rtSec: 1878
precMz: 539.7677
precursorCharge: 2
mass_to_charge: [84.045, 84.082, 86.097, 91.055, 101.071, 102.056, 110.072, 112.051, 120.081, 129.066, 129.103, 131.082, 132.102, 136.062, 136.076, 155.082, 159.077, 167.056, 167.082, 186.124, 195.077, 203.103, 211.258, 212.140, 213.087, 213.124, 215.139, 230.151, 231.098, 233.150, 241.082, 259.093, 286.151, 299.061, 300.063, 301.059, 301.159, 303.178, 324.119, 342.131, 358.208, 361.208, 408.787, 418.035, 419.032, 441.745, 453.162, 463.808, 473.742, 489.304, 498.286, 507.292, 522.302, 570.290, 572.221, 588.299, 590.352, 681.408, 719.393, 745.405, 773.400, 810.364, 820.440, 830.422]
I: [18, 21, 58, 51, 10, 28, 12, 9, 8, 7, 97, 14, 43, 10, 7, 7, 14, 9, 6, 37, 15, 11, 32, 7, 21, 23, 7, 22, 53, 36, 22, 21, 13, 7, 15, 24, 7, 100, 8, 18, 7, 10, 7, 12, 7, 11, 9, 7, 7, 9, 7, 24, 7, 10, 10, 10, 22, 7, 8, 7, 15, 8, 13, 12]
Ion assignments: 132.10 = y1; 233.15 = y2; 361.21 = y3; 489.30 = y4; 590.35 = y5; 719.39 = y6; 820.44 = y7; 259.09 = b2; 215.14 = y2-H2O; 241.08 = b2-H2O; 342.13 = b3-H2O; 572.22 = b5-H2O; 102.06 = a1; 231.10 = a2; 358.21 = internal TKQ; 84.05 = imm. E-H2O; 84.08 = imm. K-NH3; 86.10 = imm. L/I; 101.07 = imm. Q
Suggested sequence: EETETKQTL, very high
Theoretical neutral mass: 1077.5190 Da; Bonds covered: 7 of 8; Taxon: Homo sapiens; Neutral mass: 1077.521 Da; Order not fixed by the main ion series: none

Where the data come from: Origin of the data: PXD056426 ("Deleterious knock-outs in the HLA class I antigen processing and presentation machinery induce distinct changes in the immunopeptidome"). The sample was sourced from Homo sapiens. Conditions of this sample: strain: HAP1; material: cultured cells; extract: HLA class I immunopeptides (W6/32 immunoprecipitation). No enzymatic digestion preceded the measurement of these peptides. These are HCD spectra acquired on Q Exactive HF.